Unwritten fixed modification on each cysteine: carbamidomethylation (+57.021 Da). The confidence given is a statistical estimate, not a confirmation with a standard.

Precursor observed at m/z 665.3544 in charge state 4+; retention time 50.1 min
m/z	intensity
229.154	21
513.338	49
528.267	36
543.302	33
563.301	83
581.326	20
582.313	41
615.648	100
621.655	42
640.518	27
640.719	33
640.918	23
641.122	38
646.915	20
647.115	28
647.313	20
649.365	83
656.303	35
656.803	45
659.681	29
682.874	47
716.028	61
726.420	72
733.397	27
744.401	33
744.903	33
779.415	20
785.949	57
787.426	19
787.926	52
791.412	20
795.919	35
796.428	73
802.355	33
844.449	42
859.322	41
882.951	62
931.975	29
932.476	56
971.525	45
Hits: {"KLTGLPVM(ox)DPPEPAAEARGAAGAGRPL": "90%"}
Modified residues: oxidation on M8; Molecular formula: C115H192N34O36S; Theoretical neutral mass: 2657.3959 Da; Precursor error: -2.8 ppm; Share of listed intensity explained: 23%; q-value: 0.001; Protein: Rhodanese domain-containing protein (CHLRE_09g416850v5, A0A2K3DG19); Protein positions: 912-938; Measured neutral mass: 2657.388 Da; Stretches of unproven order: K1-L5, P6-D9, P11-E12, P13-A15, E16-G22, A23-R25, P26-L27
Marked peaks: 229.154 = y2; 563.301 = y12++; 682.874 = y15++; 795.919 = y17++; 844.449 = y18++; 513.338 = b5; 971.525 = b9; 716.028 = b22+++

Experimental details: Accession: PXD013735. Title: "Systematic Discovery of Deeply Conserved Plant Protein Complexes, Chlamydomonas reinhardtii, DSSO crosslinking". Species sampled: Chlamydomonas reinhardtii. Peptides were produced with chymotrypsin as the protease. Spectra were acquired by CID fragmentation; the instrument was Orbitrap Fusion Lumos.